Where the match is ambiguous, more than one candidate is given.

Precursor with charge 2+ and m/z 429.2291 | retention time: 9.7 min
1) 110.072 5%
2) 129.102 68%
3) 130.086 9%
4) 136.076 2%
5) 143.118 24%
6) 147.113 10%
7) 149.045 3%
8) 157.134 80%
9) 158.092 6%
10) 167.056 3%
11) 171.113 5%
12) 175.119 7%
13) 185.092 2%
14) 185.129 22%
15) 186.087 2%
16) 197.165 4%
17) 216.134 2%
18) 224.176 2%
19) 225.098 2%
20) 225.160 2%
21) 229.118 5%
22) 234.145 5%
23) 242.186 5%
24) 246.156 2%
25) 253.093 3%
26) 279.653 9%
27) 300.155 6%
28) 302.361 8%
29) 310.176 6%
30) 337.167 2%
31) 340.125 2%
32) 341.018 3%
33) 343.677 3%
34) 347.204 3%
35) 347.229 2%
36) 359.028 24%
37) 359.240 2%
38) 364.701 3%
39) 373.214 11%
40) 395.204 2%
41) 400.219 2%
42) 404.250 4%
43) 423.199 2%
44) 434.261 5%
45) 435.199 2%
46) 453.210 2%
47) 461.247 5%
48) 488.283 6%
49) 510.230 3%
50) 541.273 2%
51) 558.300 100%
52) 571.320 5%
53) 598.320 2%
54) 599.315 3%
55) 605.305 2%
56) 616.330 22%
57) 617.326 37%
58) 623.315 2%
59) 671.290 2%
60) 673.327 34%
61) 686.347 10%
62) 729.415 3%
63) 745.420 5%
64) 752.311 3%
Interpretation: AIDPNTAR
ID confidence: confident, 99%
Mods: none; Formula: C35H60N12O13; Monoisotopic mass: 856.4403 Da; Precursor error: +3.9 ppm
Ion assignments:
175.119 → y_1
246.156 → y_2
347.204 → y_3
461.247 → y_4
558.300 → y_5
279.653 → y_5++
673.327 → y_6
337.167 → y_6++
185.129 → b_2
300.155 → b_3
158.092 → y_1-NH3
541.273 → y_5-NH3
157.134 → a_2
229.118 → ID internal

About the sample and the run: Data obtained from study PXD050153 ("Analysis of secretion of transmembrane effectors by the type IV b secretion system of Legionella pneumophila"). The origin of the sample is Legionella pneumophila. Cleaved with trypsin. Acquisition: HCD on Q Exactive.